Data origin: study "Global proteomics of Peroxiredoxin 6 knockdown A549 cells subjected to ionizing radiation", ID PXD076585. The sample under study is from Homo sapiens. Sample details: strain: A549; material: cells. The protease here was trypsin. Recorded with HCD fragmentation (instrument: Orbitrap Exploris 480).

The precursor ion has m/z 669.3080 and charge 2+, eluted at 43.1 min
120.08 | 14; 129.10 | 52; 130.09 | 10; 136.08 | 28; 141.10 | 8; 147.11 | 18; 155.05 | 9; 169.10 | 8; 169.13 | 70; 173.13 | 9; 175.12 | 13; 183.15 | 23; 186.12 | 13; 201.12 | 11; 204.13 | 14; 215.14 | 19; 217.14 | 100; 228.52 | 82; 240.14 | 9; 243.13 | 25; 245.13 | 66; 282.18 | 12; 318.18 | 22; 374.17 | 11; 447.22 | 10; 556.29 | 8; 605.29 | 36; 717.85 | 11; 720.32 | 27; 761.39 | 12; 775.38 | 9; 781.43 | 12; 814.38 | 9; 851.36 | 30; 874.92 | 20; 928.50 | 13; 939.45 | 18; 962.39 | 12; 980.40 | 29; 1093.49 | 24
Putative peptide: LMIEMDGTENK[Carbamidomethyl]
Certainty: 0.30
Not ruled out: LMIEMDGTE[Carbamidomethyl]NK - 0.25
These differ only in where the modification sits.
Annotated peaks for the leading candidate: 204.13 = y1 | 318.18 = y2 | 447.22 = y3 | 605.29 = y5 | 720.32 = y6 | 851.36 = y7 | 980.40 = y8 | 1093.49 = y9 | 245.13 = b2 | 186.12 = y1-H2O | 962.39 = y8-H2O | 217.14 = a2